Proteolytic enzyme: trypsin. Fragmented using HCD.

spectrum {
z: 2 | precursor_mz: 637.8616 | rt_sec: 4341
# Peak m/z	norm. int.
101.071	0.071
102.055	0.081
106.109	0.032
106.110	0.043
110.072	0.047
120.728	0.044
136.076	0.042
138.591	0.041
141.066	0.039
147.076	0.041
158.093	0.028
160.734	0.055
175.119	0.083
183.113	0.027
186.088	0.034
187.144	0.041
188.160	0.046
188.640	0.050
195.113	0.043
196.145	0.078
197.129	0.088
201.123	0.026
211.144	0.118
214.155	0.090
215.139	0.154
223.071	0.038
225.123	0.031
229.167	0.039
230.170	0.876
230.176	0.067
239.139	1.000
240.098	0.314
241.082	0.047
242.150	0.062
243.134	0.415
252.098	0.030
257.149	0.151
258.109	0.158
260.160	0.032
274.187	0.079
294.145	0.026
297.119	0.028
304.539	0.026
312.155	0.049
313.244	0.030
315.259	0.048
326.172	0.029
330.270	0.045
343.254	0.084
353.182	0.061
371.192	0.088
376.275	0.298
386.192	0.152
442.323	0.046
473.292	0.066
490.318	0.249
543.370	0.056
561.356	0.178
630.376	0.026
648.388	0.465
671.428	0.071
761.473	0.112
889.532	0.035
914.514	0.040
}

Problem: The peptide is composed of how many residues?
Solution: Number of residues: 9.

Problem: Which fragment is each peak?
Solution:
ion	m/z
y1	376.275
y2	490.318
y3	561.356
y4	648.388
y5	761.473
y6	889.532
b2	257.149
b3	386.192
y2-17	473.292
y4-18	630.376
b2-18	239.139
internal-LEQ-18	353.182
internal-LEQ	371.192
Imm-Q	101.071
Imm-E	102.055
intact tag	230.170

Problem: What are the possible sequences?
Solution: [Acetyl]-TLEQLSANK[TMT6plex]
Confidence: very strong
Could also be: n/a

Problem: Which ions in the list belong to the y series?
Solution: y1, y2, y3, y4, y5 and y6.

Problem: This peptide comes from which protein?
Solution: S-formylglutathione hydrolase (CG4390-RB, C6SUZ3), residues 64 to 72; number of other genes with the same peptide: 1.